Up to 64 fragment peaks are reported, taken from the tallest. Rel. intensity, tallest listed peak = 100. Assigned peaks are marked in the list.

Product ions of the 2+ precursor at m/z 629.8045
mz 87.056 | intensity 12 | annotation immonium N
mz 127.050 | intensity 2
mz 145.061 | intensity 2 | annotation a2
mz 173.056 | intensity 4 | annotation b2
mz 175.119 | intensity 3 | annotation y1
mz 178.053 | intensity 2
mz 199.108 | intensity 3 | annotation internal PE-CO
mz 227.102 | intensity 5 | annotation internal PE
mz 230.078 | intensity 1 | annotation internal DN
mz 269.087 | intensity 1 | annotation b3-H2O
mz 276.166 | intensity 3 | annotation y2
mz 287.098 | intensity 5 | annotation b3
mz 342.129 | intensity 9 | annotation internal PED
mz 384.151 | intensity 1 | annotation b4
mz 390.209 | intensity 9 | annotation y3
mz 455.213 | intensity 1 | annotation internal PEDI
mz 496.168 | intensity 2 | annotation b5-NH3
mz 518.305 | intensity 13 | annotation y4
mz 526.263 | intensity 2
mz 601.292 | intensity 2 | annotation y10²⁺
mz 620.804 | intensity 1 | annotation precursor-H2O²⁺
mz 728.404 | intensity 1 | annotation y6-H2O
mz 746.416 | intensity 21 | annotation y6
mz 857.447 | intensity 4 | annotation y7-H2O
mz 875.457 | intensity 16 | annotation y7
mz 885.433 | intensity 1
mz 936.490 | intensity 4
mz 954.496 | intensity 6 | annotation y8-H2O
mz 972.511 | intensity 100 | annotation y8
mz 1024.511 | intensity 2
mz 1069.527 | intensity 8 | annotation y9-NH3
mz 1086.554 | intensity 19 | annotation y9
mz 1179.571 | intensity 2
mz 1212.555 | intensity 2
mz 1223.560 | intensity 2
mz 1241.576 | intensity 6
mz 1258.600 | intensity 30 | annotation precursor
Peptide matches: {"GDNPEDIKNTR": "99%"}
Mods: none; Elemental formula: C50H83N17O21; Theoretical neutral mass: 1257.5949 Da; Protein's organism: Flavobacterium johnsoniae

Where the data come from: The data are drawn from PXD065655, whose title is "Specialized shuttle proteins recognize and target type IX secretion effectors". The sample material stems from Flavobacterium johnsoniae. Experimental condition: strain: CJ1827 (streptomycin-resistant derivative of ATCC 17061); material: cell lysate; medium: Casitone Yeast Extract (CYE); extract: anti-GFP co-immunoprecipitation after DSSO cross-linking. Digested with trypsin. The instrument was Q Exactive Plus. The software merged each recognised isotope cluster into one peak at charge 1.